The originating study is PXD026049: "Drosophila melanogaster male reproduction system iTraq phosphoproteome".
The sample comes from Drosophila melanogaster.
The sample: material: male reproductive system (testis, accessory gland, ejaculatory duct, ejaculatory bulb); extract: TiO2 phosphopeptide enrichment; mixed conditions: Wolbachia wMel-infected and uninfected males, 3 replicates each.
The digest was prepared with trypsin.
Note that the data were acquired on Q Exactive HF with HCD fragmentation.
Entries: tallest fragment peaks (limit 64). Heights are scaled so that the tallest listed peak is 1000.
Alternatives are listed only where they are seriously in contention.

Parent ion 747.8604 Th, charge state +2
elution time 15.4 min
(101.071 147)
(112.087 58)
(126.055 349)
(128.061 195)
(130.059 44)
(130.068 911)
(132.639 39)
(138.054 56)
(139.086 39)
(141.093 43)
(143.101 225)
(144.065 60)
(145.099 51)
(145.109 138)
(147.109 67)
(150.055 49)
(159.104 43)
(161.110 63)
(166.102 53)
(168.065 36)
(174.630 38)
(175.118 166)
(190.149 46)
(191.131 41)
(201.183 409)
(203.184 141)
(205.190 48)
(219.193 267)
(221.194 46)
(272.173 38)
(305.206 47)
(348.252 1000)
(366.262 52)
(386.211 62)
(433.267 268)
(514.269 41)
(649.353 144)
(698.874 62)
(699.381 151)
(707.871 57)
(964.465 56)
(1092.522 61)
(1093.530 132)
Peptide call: (+304.21)-QFS(+79.97)PHQGPGR
Probability correct: 90%
PTMs: an iTRAQ 8-plex tag on the N-terminus and phosphorylation on S3
Molecular formula: C55[13C]7H96N20[15N]O20P
Calculated monoisotopic mass: 1493.7083 Da
Mass error: -1.4 ppm
Share of listed intensity explained: 17%
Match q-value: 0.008
Measured neutral mass: 1493.706 Da
Order not shown by the fragments: F2-H5, G7-G9
Ions assigned: b1 = 433.27, y1 = 175.12, immonium Q = 101.07, b3-H3PO4 = 649.35, y4 = 386.21, prec-H3PO4++ = 698.87, immonium R-NH3 = 112.09, y9-H3PO4 = 964.47, y5 = 514.27